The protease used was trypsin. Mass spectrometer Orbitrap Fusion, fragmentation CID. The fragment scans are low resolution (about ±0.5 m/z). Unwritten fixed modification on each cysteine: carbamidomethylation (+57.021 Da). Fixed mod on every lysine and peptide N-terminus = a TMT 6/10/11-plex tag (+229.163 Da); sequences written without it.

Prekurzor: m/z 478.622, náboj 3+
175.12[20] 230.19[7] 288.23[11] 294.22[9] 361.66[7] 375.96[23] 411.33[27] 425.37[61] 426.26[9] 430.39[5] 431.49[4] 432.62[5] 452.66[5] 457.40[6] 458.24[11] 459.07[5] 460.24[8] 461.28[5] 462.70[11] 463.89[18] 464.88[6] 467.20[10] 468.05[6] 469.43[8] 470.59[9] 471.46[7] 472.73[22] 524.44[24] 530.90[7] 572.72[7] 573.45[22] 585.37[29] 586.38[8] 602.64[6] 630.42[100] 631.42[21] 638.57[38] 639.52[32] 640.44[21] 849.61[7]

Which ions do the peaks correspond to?
175.12: y1, 585.37: y5, 294.22: b1²⁺, 375.96: b2²⁺, 849.61: b3, 425.37: b3²⁺, 524.44: b5²⁺, 572.72: b6²⁺, 630.42: b7²⁺, 472.73: precursor-H2O³⁺, 586.38: y5 13C

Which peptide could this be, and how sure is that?
KYVPTPDR
Probability: 0.99

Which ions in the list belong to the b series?
b1, b2, b3, b5, b6 and b7.